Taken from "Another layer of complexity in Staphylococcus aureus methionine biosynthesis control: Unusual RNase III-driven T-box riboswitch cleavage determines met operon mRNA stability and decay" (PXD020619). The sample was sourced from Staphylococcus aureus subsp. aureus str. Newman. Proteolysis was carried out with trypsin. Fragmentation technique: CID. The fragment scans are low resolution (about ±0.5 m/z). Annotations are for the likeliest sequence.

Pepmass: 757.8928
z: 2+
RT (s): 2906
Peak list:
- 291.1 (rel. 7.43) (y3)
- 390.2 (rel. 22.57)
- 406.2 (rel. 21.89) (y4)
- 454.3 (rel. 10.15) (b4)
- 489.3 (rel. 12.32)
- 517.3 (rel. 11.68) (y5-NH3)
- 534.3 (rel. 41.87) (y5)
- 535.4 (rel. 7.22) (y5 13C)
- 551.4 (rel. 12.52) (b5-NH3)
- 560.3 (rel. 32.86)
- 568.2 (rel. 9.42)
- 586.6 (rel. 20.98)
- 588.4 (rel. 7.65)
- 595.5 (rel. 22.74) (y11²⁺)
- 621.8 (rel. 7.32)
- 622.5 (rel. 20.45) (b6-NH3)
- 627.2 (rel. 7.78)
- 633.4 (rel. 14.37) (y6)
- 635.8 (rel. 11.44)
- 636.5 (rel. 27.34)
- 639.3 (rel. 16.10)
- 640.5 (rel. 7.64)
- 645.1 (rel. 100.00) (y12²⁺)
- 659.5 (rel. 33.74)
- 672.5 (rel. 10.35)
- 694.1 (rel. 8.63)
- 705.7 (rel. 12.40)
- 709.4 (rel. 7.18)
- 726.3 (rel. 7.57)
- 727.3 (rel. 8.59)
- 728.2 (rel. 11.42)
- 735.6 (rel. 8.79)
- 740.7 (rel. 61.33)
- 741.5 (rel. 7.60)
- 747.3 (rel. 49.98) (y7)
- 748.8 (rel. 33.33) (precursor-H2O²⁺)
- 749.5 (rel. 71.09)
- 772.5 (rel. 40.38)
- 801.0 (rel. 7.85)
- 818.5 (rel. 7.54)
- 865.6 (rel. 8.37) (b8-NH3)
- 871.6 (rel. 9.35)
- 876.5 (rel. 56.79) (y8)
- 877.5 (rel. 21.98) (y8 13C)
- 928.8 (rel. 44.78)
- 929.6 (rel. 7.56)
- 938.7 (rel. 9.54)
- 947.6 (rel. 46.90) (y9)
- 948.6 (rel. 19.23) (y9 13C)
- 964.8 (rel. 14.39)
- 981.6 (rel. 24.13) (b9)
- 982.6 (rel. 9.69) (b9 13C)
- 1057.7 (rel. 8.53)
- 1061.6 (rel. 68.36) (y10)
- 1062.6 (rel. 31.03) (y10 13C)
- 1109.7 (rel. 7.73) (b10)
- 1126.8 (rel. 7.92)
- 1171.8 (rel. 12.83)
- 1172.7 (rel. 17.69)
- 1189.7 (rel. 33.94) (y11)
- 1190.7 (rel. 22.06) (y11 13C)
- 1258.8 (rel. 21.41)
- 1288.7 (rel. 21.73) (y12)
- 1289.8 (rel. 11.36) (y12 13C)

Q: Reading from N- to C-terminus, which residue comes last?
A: K (lysine).

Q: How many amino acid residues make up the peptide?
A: Peptide length = 14 residues.

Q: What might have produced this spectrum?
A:
1) LIVQNAENVQDGSK, probability 0.99

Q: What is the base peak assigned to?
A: At m/z 645.1: y12²⁺, corresponding to the last 12 residues (VQNAENVQDGSK), charge 2+.

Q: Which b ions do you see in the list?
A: b4, b9 and b10.

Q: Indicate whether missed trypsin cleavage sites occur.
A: None present.

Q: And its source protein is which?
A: Putative lipid kinase NWMN_0695 (NWMN_0695, A6QF35), residues 148 to 161.